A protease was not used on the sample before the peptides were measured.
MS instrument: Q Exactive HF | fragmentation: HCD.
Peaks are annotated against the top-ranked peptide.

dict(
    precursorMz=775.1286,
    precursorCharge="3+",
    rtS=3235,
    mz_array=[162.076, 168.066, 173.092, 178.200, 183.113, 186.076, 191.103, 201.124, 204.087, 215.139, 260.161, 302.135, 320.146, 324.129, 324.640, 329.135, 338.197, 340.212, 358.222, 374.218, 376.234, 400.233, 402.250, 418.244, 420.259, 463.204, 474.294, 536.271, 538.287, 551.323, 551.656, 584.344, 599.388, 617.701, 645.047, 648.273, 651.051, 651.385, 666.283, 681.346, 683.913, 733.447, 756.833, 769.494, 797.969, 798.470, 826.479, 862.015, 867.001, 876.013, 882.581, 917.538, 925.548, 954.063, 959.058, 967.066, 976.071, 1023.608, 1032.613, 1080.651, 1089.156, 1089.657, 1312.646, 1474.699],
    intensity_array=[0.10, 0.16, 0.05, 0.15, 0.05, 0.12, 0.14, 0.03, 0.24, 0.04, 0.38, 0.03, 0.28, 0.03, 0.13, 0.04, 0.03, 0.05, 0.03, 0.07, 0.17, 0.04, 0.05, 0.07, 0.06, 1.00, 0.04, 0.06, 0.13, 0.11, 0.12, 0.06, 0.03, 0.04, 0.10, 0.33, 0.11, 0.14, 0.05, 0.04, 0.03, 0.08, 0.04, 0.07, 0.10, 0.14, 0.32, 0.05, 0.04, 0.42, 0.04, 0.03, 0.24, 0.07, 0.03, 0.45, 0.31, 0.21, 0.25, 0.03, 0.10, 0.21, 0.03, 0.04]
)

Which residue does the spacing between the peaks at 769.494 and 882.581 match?
Subtraction gives 113.087, which matches the residue mass of leucine or isoleucine (L/I) (113.084).

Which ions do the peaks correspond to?
173.092 = b(2); 260.161 = y(2); 474.294 = y(4); 599.388 = b(6); 683.913 = b(14)++; 733.447 = b(15)++; 769.494 = b(8); 797.969 = b(16)++; 798.470 = b(16)++ 13C; 826.479 = b(17)++; 867.001 = b(18)-H2O++; 876.013 = b(18)++; 882.581 = b(9); 925.548 = b(19)++; 967.066 = b(20)-H2O++; 976.071 = b(20)++; 1023.608 = b(21)-H2O++; 1032.613 = b(21)++; 1080.651 = b(22)-NH3++; 1089.156 = b(22)++; 1089.657 = b(22)++ 13C

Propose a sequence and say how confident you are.
ATKKAVAVLKGNANVEGVVTLLQ
Confidence in the match: 0.99

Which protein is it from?
Superoxide dismutase [Cu-Zn] (LOC112286255, A0A2K1K4G2), residues 51 to 73.

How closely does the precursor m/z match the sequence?
By calculation the m/z is 775.1284, which means an error of +0.2 ppm.